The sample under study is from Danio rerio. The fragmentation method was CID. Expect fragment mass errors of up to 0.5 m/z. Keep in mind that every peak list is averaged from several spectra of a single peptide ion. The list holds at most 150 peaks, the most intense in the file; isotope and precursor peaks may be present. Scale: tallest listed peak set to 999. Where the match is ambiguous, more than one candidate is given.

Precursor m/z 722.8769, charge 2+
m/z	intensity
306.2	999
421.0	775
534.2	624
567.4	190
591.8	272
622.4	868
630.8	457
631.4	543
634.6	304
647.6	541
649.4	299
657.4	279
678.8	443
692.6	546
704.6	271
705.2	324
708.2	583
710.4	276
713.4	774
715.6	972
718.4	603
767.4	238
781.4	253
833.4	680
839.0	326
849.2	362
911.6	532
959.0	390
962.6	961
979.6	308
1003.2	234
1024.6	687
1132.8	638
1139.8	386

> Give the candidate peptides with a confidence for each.
LAQGLEDALLDMR
Assignment confidence: 0.99

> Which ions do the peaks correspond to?
306.2 [y2], 421.0 [y3], 534.2 [y4], 647.6 [y5], 718.4 [y6], 833.4 [y7], 962.6 [y8], 1132.8 [y10], 630.8 [y11++], 911.6 [b9], 1024.6 [b10], 1139.8 [b11], 657.4 [y12-H2O++], 710.4 [b7-NH3], 781.4 [b8-NH3]

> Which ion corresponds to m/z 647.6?
The identity of the m/z 647.6 peak is y5: the last 5 residues (LLDMR), charge 1+.